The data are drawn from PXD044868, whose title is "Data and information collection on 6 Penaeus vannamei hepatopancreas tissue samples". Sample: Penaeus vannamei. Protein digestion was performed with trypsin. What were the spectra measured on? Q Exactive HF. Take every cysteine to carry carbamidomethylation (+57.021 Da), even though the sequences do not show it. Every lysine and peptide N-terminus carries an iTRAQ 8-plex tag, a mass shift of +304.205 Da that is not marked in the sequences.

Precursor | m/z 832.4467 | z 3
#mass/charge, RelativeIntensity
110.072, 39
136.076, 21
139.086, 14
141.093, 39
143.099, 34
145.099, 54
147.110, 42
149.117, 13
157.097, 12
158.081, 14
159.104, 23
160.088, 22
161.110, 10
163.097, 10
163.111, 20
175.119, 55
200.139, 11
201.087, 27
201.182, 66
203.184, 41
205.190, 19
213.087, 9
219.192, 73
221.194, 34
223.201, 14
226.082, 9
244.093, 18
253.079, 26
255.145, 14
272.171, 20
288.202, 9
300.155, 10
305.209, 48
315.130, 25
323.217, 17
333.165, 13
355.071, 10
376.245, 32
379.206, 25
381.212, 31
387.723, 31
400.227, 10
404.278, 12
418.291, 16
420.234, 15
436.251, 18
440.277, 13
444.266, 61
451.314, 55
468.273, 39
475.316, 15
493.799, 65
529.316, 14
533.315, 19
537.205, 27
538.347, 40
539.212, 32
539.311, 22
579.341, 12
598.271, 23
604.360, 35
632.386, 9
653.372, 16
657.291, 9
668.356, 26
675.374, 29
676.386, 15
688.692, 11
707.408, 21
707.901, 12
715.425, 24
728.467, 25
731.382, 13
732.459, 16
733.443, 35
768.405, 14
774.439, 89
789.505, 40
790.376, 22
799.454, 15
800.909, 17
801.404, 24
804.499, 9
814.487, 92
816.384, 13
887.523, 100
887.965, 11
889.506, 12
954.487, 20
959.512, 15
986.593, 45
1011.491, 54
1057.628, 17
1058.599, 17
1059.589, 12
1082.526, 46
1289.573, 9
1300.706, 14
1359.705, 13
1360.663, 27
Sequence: AAGGGGVLVAENIAGGEDDSK - confident
Elemental formula: C91[13C]14H175N29[15N]2O38
Theoretical neutral mass: 2494.3125 Da
Mass error: +2.3 ppm
Explained intensity: 25%
Bonds covered: 13 of 20
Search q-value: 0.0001
Observed mass: 2494.318 Da
Cleavage: one end was not made by the enzyme
Residues the ladder does not order: A2-G6, E11-N12, G15-E17
Ion assignments:
mz,ion
226.082,int(GGE-H2O)
244.093,int(GGE)
300.155,int(VAE)
305.209,intact tag
315.130,int(AEN)
376.245,b1
451.314,y1
538.347,y2
653.372,y3
675.374,b6
768.405,y4
774.439,b7
887.523,b8
986.593,b9
1011.491,y7
1057.628,b10
1082.526,y8
1300.706,b12